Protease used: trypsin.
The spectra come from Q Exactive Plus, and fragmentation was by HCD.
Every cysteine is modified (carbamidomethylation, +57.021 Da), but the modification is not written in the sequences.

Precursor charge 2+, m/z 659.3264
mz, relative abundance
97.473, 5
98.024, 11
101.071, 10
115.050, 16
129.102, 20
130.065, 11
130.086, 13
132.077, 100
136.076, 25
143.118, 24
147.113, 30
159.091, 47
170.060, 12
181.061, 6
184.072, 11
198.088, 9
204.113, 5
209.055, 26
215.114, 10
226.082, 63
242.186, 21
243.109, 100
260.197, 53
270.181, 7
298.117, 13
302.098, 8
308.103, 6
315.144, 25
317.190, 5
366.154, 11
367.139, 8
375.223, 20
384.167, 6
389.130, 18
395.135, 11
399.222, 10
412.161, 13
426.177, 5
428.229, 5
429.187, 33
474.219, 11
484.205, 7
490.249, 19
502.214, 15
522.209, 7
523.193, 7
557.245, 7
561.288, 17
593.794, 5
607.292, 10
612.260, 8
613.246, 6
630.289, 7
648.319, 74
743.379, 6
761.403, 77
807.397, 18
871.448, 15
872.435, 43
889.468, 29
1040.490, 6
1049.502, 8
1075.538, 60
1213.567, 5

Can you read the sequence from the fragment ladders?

The 2+ precursor at m/z 659.3264 corresponds to a neutral mass of 1316.638 Da.

y ions read from the C-terminal end; the starting point is water plus a proton (19.018):
y1 147.113: +128.095 = K
y2 260.197: +113.084 = L/I
y3 375.223: +115.026 = D
y4 490.249: +115.026 = D
y5 561.288: +71.039 = A
y6 648.319: +87.031 = S
y7 761.403: +113.084 = L/I
y8 889.468: +128.065 = Q
y9 1075.538: +186.070 = W
Remainder from the last y ion to MH+: 242.11 = perhaps E + L/I, or N + Q (order unknown)

b ions, from the N-terminus, starting at a proton (1.007):
b2 243.109: +242.102 = perhaps N + Q (order unknown)
b3 429.187: +186.078 = W
b4 557.245: +128.058 = Q

Result: <gap 242.102>WQLSADDLK, incomplete where a mass is shown. Each L may be isoleucine.

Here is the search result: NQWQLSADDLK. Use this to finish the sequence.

The gap of 242.102 is NQ, calculated 242.102.
Whole peptide: calculated 1316.636 Da, measured 1316.638.

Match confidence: very strong, 99%
Fragment matches: 101.071: immonium Q, 129.102: y1-H2O+, 130.086: y1-NH3+, 147.113: y1+, 159.091: immonium W, 215.114: a2+, 226.082: b2-NH3+, 242.186: y2-H2O+, 243.109: b2+, 260.197: y2+, 302.098: int ADD, 315.144: int QW, 375.223: y3+, 389.130: int SADD, 412.161: b3-NH3+, 428.229: int WQL, 429.187: b3+, 490.249: y4+, 557.245: b4+, 561.288: y5+, 593.794: y10-NH3++, 648.319: y6+, 761.403: y7+, 871.448: y8-H2O+, 872.435: y8-NH3+, 889.468: y8+, 1075.538: y9+